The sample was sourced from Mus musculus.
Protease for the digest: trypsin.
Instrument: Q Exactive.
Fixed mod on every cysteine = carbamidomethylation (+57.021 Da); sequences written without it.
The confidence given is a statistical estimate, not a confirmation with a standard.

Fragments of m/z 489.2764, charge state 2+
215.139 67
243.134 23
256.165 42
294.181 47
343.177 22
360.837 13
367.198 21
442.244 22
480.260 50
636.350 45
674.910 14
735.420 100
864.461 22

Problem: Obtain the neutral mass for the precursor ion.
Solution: Using (m/z − 1.00728) × 2, the mass is 976.538 Da.

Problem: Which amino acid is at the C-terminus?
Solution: Residue: lysine (K).

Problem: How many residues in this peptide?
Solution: A total of 7 residues.

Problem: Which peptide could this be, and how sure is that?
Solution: LEVK[+27.9949]WFK
Est. probability: 90%

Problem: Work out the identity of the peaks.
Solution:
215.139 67 a_2+
243.134 23 b_2+
256.165 42 int. VK[+27.9949]
294.181 47 y_2+
343.177 22 int. K[+27.9949]W
360.837 13 ?
367.198 21 ?
442.244 22 int. VK[+27.9949]W
480.260 50 y_3+
636.350 45 y_4+
674.910 14 ?
735.420 100 y_5+
864.461 22 y_6+